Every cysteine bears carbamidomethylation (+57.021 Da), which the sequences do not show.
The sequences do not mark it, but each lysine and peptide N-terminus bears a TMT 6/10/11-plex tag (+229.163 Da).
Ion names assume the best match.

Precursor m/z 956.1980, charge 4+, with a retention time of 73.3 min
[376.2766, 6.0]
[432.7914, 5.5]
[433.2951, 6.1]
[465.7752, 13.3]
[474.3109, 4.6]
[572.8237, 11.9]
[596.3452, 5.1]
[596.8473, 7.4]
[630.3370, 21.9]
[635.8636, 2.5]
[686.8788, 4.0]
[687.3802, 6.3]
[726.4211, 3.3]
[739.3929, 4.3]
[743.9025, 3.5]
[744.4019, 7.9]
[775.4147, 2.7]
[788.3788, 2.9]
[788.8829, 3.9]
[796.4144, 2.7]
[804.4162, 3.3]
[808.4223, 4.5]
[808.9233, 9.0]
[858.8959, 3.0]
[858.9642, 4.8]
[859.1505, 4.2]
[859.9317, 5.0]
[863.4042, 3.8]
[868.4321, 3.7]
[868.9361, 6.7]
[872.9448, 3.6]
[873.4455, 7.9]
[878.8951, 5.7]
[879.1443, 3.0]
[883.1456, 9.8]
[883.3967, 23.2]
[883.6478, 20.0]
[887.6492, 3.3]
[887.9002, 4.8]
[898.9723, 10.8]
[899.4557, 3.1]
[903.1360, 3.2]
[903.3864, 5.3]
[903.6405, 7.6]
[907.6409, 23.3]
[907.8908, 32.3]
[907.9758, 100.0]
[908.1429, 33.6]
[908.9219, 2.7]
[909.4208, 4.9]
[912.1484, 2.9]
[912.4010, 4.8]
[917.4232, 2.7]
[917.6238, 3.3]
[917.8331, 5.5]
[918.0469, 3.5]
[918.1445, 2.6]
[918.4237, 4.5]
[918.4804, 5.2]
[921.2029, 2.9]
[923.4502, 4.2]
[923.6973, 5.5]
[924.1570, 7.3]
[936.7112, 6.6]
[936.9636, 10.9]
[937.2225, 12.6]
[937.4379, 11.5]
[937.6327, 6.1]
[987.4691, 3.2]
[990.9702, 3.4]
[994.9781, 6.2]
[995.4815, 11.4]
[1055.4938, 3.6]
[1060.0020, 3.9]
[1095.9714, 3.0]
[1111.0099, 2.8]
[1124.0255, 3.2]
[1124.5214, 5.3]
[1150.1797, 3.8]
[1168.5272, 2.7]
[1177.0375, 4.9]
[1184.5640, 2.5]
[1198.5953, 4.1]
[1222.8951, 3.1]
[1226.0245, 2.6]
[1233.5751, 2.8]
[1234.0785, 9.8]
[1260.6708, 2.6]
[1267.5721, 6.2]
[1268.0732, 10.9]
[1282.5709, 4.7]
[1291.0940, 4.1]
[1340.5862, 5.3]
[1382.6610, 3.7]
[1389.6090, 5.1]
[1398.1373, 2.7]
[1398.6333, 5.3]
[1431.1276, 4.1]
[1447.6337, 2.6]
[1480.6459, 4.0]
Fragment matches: 376.2766 (y1) | 432.7914 (y3^2) | 465.7752 (b4^2) | 474.3109 (y4-H3PO4^2) | 572.8237 (b6^2) | 596.3452 (y6-H3PO4^2) | 596.8473 (y6-H3PO4^2 13C) | 630.3370 (b7^2) | 686.8788 (b8^2) | 687.3802 (b8^2 13C) | 739.3929 (y9-H3PO4^2) | 743.9025 (b9^2) | 788.3788 (y9^2) | 788.8829 (y9^2 13C) | 808.4223 (b10^2) | 868.4321 (y11-H3PO4^2) | 868.9361 (y11-H3PO4^2 13C) | 872.9448 (b11^2) | 917.4232 (y11^2) | 994.9781 (b13^2) | 995.4815 (b13^2 13C) | 1124.0255 (b15^2) | 1124.5214 (b15^2 13C)
Rank 1: KNNDVDDINEEEDEEGNDEDT[Phospho]MKK (prob. 0.99)
Calculated monoisotopic mass: 3820.7645 Da | Mass error: -0.4 ppm | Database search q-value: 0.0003 | From protein: KS1 protein (PF3D7_1441100, Q8IL59) | Species: Plasmodium falciparum | Measured neutral mass: 3820.763 Da

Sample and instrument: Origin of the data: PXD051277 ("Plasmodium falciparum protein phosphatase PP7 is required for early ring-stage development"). The biological material was derived from Plasmodium falciparum 3D7. Experimental condition: strain: 3D7 DiCre PP7-HA:loxP; material: schizonts (saponin-lysed parasite pellet); medium: RPMI 1640 with Albumax II in human erythrocytes; extract: SMOAC phosphopeptide enrichment, basic reversed-phase fractionation; tmt channels: vehicle (DMSO) vs rapamycin-induced PP7 disruption, 5 each; fraction: fraction 4. Proteolytic enzyme: trypsin. Instrument: Orbitrap Eclipse; fragmentation: CID.